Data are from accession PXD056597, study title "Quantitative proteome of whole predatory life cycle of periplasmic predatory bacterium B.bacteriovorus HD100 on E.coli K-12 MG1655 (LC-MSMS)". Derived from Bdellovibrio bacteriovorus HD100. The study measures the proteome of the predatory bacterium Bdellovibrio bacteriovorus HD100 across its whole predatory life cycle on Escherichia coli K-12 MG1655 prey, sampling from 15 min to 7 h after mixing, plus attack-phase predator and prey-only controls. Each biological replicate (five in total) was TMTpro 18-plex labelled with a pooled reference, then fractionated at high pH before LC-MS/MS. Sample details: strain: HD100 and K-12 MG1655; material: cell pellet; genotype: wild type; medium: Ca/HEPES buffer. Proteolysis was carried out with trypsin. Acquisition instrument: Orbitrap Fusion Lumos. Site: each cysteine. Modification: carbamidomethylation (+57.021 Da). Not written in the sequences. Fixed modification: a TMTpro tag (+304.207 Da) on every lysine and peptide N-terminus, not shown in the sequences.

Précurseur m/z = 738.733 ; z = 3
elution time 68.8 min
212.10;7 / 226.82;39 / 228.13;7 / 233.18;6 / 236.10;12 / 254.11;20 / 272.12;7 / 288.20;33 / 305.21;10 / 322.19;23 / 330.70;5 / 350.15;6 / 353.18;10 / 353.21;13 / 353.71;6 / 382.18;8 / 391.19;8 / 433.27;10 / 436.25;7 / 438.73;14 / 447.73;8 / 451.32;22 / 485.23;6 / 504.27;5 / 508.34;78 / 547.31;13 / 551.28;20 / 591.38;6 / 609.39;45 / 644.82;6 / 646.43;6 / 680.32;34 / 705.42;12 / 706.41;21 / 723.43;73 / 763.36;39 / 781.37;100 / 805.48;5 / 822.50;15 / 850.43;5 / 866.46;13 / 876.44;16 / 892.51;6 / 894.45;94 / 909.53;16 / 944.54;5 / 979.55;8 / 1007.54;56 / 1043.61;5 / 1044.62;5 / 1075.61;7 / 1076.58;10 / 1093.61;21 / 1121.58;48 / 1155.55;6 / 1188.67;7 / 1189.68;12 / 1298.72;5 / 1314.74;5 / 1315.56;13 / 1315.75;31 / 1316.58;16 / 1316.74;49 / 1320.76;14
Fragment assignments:
212.10	int. NP
228.13	int. LN
254.11	int. PSS-H2O
272.12	int. PSS
305.21	cleaved tag
353.21	y4-H2O++
353.71	y4-NH3++
436.25	b1
451.32	y1
485.23	int. PSSVN
508.34	y2
547.31	y8++
551.28	b2
591.38	y3-H2O
609.39	y3
680.32	b3
705.42	y4-H2O
706.41	y4-NH3
723.43	y4
763.36	b4-H2O
781.37	b4
805.48	y5-NH3
822.50	y5
866.46	a5
876.44	b5-H2O
892.51	y6-NH3
894.45	b5
909.53	y6
979.55	a6
1007.54	b6
1075.61	y8-H2O
1076.58	y8-NH3
1093.61	y8
1121.58	b7
Suggested sequence: MDETILNPSSVNTGK, firm
Molecular formula: C82[13C]14H162N20[15N]4O32S
Calculated monoisotopic mass: 2213.1859 Da
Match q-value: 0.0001
Neutral mass: 2213.177 Da
Order not shown by the fragments: P8-S9